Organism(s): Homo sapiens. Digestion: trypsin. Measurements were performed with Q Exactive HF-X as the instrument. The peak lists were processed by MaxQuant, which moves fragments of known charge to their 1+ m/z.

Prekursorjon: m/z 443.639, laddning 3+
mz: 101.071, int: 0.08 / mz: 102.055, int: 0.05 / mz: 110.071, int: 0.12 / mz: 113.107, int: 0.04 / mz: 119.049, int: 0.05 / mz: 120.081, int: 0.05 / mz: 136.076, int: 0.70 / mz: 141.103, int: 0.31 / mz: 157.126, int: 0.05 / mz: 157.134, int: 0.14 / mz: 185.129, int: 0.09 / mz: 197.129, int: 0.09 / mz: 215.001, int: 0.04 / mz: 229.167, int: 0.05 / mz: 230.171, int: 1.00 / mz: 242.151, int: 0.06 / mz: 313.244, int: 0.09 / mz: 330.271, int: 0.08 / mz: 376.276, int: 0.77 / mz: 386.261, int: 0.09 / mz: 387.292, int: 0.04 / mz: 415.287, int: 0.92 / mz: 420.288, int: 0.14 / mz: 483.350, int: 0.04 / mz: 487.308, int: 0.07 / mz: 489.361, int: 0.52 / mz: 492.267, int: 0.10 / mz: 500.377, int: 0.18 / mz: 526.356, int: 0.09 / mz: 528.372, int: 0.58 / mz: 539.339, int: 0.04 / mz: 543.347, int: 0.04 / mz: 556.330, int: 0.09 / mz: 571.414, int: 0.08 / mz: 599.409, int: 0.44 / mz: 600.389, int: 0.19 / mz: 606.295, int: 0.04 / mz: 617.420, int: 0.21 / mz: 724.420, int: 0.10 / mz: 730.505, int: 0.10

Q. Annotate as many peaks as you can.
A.
  376.28 y1
  489.36 y2
  617.42 y3
  730.51 y4
  415.29 b2
  528.37 b3
  599.41 b4
  600.39 y3-NH3
  387.29 a2
  500.38 a3
  571.41 a4
  157.13 internal-IA-CO
  185.13 internal-IA
  242.15 internal-LQ
  101.07 immonium Q
  230.17 tag ion

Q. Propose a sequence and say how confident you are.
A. GK(+229.16)IALQLK(+229.16)
Match probability: 99%

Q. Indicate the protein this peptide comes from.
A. CXXC motif containing zinc binding protein (CZIB, Q9NWV4), residues 2 to 9.